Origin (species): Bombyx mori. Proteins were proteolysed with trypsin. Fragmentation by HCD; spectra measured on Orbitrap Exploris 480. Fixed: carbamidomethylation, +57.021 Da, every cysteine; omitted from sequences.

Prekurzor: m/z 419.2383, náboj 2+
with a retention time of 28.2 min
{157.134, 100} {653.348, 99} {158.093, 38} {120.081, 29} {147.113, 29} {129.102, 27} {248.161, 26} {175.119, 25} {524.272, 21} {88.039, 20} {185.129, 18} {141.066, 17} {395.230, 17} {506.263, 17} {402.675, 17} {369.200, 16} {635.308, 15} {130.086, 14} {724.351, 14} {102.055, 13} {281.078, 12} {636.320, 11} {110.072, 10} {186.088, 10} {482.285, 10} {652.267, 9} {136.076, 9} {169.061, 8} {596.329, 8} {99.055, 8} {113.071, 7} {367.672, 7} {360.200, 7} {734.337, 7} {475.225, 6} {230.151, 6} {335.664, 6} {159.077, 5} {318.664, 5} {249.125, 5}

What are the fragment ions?
175.119 = y1; 369.200 = y3; 482.285 = y4; 596.329 = y5; 653.348 = y6; 185.129 = b2; 158.093 = y1-NH3; 636.320 = y6-NH3; 318.664 = y6-NH3(2+); 157.134 = a2; 110.072 = imm H

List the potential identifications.
AIGNLGHR
Assignment confidence: 99%
Other candidates: none found

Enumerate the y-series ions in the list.
y1, y3, y4, y5 and y6.

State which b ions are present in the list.
b2.

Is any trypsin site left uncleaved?
There are none.